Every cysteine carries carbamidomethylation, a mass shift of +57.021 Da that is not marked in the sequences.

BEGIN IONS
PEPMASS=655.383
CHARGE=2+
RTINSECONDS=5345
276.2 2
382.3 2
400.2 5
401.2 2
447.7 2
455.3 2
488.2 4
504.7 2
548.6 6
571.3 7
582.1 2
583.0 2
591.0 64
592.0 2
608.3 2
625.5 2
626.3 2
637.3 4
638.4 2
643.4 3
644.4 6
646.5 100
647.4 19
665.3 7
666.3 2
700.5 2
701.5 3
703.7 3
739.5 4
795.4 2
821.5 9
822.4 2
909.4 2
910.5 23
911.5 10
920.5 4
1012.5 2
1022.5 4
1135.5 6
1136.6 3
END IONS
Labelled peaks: 400.2 b3, 401.2 y3, 571.3 y5, 591.0 y10++, 646.5 precursor-H2O++, 739.5 b6, 795.4 y7-H2O, 821.5 b7-NH3, 822.4 b7-NH3 isotope, 909.4 b8, 910.5 y8, 911.5 y8 isotope, 1022.5 b9, 1135.5 b10, 1136.6 b10 isotope
Proposed peptide: ENRPLEVALLR - 0.99
Modifications: none; Calculated mass: 1308.7514 Da; Share of listed intensity explained: 74%; Bonds covered: 6 of 10; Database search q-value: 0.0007; Protein: SH2 domain-containing protein 3C (Sh2d3c, Q9QZS8); Residues: 560-570; Taxon: Mus musculus; Order not fixed by the main ion series: N2-R3, P4-E6, V7-A8

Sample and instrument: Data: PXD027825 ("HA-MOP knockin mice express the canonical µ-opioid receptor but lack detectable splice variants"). Derived from Mus musculus. Experimental condition: material: brain HA immunoprecipitate, HA-MOP gel band; genotype: HA-MOP knock-in (HA-tagged Oprm1); treatment: morphine; dose: 30 mg/kg i.p; time: 30 min; extract: anti-HA immunoprecipitation, in-gel tryptic digest. Peptides were produced with trypsin as the protease. Fragmentation: CID; instrument: LTQ Orbitrap Velos. Expect fragment mass errors of up to 0.5 m/z.